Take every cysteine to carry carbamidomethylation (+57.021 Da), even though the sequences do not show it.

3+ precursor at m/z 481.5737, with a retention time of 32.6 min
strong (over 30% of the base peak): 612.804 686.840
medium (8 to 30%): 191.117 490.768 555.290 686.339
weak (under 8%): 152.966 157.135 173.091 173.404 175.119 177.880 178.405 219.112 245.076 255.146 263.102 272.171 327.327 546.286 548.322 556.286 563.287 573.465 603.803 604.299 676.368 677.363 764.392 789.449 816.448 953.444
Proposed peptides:
- AFDEFRELYPR, probability 0.99
Bond coverage: 8 of 10
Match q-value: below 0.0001
Protein match: DNA-directed RNA polymerase subunit beta' (rpoC, A0A0D8FX28)
Location: 229-239
Species: Ferrimicrobium acidiphilum
Precursor neutral mass: 1441.699 Da
Order not fixed by the main ion series: F5-R6, L8-Y9
Matched peaks:
175.119 y1
272.171 y2
548.322 y4
677.363 y5
490.768 y7++
555.290 y8++
612.804 y9++
686.339 y10++
219.112 b2
255.146 y2-NH3
546.286 y8-H2O++
603.803 y9-H2O++
191.117 a2
245.076 int. DE
263.102 int. FD
686.840 y10++ isotope

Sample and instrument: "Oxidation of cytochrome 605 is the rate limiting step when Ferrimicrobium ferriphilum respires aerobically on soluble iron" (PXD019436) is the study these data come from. organism=Ferrimicrobium acidiphilum DSM 19497. Sample details: strain: DSM 19497; material: cells. Protease for the digest: trypsin. Instrument and fragmentation method: Orbitrap Fusion, HCD.